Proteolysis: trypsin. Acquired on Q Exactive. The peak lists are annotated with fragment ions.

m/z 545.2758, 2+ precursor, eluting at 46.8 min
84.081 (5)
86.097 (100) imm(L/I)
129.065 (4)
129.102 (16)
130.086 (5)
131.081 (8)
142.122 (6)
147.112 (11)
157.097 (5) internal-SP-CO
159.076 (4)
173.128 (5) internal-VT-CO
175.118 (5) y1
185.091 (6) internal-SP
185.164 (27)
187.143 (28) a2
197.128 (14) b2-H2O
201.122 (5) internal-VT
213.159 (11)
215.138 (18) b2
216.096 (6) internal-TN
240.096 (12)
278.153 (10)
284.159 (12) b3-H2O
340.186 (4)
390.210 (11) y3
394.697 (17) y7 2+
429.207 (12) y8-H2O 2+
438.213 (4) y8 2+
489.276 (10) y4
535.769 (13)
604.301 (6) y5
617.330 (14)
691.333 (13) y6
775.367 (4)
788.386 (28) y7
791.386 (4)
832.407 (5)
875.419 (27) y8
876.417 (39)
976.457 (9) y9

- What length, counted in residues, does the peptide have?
  Residue count: 10.

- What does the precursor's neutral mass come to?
  1088.537 Da; that is (m/z − 1.00728) times 2.

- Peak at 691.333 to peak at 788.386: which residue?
  With a residue mass of 97.053, proline (P) matches the gap of 97.053.

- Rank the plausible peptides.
  ITSPSDVTNR (prob. 0.90)

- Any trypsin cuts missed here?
  Missed sites: 0.

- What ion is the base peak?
  What appears at m/z 86.097 is imm(L/I), namely the immonium ion of leucine or isoleucine.

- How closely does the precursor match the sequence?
  The calculated value is m/z 545.2804, and the resulting error is -8.4 ppm.

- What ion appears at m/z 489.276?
  For m/z 489.276, the assignment is y4: the last 4 residues (VTNR), charge 1+.